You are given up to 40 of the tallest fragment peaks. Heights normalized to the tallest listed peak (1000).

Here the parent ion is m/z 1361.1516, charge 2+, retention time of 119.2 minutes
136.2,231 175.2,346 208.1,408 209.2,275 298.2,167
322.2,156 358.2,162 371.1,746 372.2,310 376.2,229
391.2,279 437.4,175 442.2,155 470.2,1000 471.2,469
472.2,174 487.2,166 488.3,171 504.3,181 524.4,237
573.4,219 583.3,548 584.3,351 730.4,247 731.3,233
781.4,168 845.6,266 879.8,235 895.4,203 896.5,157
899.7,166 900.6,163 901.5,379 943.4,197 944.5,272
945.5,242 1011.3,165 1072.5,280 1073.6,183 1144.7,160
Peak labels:
175.2 → y1 +R
322.2 → y2 +F
524.4 → y4 +TT
895.4 → y7 +ELE
845.6 → b7
944.5 → b8 +V
1144.7 → b10 +EA
136.2 → immonium Y
Call: AHYVLM(ox)NVEAPQ(deam)EVIDELETTFR
Probability correct: 0.85
Chemical formula: C120H185N29O41S
Calculated mass: 2720.3003 Da
Precursor mass error: -4.3 ppm
Residues whose order the peaks leave open: A1-N7, E9-A10, P11-D16, E17-E19

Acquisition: The material is from Salmonella phage SPN3US. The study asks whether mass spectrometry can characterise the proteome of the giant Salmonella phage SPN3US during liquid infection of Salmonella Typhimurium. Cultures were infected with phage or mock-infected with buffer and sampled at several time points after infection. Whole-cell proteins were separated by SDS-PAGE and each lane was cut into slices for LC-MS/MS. The sample: material: cells; medium: M9CA medium with glucose. Digestion enzyme: trypsin. The instrument was Orbitrap Fusion Lumos. Fragment m/z values are accurate only to about 0.5.